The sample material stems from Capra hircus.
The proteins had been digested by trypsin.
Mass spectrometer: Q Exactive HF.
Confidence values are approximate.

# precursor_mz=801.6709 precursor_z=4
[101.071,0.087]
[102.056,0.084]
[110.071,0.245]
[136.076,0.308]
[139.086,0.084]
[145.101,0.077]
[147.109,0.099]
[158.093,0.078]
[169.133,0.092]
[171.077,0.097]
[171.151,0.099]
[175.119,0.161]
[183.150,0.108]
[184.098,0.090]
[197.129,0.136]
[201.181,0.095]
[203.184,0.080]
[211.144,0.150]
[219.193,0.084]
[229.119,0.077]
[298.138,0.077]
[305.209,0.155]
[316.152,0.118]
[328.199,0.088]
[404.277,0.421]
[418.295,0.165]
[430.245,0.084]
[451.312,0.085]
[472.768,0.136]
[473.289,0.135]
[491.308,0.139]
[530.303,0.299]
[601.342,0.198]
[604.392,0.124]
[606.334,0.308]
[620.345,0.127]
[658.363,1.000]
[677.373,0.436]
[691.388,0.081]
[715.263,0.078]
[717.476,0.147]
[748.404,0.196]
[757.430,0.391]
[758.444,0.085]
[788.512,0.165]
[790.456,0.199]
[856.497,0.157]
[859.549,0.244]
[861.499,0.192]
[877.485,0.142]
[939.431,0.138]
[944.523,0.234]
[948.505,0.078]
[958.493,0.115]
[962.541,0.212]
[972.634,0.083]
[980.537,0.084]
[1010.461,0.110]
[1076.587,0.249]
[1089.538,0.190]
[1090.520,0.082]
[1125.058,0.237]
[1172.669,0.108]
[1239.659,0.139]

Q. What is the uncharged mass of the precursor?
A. M = (m/z − 1.00728) × 4 = 3202.654 Da.

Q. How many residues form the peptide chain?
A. Residue count: 29.

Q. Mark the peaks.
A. 175.12 y1 +R | 473.29 y5 | 530.30 y6 +G | 601.34 y7 +A | 658.36 y8 +G | 757.43 y9 +V | 856.50 y10 +V | 404.28 b1 +[iTRAQ8plex]-V | 491.31 b2 +S | 606.33 b3 +D | 677.37 b4 +A | 790.46 b5 +I | 877.49 b6 +S | 1076.59 b8 +AQ | 1239.66 b9 +Y | 958.49 b15 2+ | 1089.54 b17 2+ +FD | 1125.06 b18 2+ +A | 158.09 y1-NH3 | 328.20 y3-NH3 | 169.13 int PV-CO | 197.13 int PV | 101.07 immonium Q | 102.06 immonium E | 110.07 immonium H | 136.08 immonium Y

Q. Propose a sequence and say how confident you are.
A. [iTRAQ8plex]-VSDAISAQYPVVDHEFDAVVVGAGGAGLR
P(correct): 99%
Next best: none

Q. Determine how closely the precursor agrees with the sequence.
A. Theory gives m/z 801.6714; the error is then -0.6 ppm.

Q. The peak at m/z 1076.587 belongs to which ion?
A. Peak m/z 1076.587 -> b8: the first 8 residues (VSDAISAQ), charge 1+.

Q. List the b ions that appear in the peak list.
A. b1, b2, b3, b4, b5, b6, b8, b9, b15, b17 and b18.

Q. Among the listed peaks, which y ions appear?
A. y1, y5, y6, y7, y8, y9 and y10.